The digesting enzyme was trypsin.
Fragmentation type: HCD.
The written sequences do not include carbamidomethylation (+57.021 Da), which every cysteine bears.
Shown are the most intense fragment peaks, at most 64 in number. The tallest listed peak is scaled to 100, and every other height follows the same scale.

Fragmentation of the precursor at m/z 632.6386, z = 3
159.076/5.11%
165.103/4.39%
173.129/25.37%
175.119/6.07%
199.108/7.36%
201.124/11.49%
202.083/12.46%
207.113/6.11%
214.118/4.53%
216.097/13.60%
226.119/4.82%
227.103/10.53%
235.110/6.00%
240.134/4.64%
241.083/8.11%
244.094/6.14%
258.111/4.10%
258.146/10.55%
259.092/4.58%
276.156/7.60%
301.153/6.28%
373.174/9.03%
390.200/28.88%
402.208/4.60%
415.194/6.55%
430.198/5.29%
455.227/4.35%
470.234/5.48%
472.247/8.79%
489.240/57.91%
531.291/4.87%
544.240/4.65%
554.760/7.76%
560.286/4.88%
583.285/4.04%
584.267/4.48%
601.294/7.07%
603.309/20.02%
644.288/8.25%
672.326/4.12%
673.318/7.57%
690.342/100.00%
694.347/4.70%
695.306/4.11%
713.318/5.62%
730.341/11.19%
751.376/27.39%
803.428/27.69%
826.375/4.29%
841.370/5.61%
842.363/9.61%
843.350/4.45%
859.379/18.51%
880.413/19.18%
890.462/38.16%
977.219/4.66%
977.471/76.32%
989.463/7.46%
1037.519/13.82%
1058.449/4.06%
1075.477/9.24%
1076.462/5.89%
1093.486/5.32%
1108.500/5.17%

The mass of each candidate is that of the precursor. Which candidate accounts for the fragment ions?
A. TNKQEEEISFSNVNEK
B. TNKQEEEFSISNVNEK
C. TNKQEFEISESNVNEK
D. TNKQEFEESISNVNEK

Candidate B: TNKQEEEFSISNVNEK.

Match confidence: 0.99
Fragment matches: 690.34 y6, 890.46 y8, 390.20 y3, 803.43 y7, 173.13 internal SI-CO, 603.31 y5, 859.38 b7, 1037.52 y9, 216.10 b2, 202.08 internal SN, 201.12 internal SI, 730.34 b6, 258.15 y2-H2O, 842.36 b7-NH3, 1075.48 b9-H2O, 373.17 y3-NH3, 472.25 b4, 241.08 internal EE-H2O, 276.16 y2, 673.32 y6-NH3, 601.29 b5, 415.19 internal SNVN, 301.15 b5(2+), 244.09 internal NE, 207.11 internal FS-CO, 235.11 internal FS, 1076.46 b9-NH3, 713.32 b6-NH3, 841.37 b7-H2O, 1093.49 b9, 430.20 b7(2+), 259.09 internal EE, 214.12 internal NV, 584.27 b5-NH3, 455.23 b4-NH3, 672.33 y6-H2O, 695.31 b12-H2O(2+), 258.11 internal QE, 583.29 b5-H2O